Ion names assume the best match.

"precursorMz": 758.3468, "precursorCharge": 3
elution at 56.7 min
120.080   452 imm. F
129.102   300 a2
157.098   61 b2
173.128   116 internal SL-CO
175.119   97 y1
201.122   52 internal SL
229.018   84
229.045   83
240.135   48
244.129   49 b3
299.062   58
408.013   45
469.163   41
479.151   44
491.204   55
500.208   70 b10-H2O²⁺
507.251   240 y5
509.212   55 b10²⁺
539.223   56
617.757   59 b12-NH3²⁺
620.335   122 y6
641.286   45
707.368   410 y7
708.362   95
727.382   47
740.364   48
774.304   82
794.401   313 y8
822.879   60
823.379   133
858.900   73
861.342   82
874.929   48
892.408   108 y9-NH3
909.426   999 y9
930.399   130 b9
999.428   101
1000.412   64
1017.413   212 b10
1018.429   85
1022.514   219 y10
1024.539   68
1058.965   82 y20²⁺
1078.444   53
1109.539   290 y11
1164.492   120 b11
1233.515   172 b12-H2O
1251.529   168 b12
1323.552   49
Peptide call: GVSGDRDENSFSLN(+0.98)SSISSSAR
Conf.: high
Modifications: deamidation on N14
Precursor mass error: -0.8 ppm
Explained intensity: 75%
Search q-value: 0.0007
Protein match: Microtubule-associated protein 2 (MAP2, P11137)
Protein positions: 1553-1574
Species: Homo sapiens
Observed mass: 2272.019 Da
Residues the ladder does not order: G1-V2, G4-N9, S18-A21

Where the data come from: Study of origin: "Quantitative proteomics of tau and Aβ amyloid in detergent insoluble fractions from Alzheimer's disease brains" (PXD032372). Sample origin: Homo sapiens. Protein digestion was performed with trypsin. Fragmentation was carried out by HCD, with Orbitrap Eclipse as the instrument.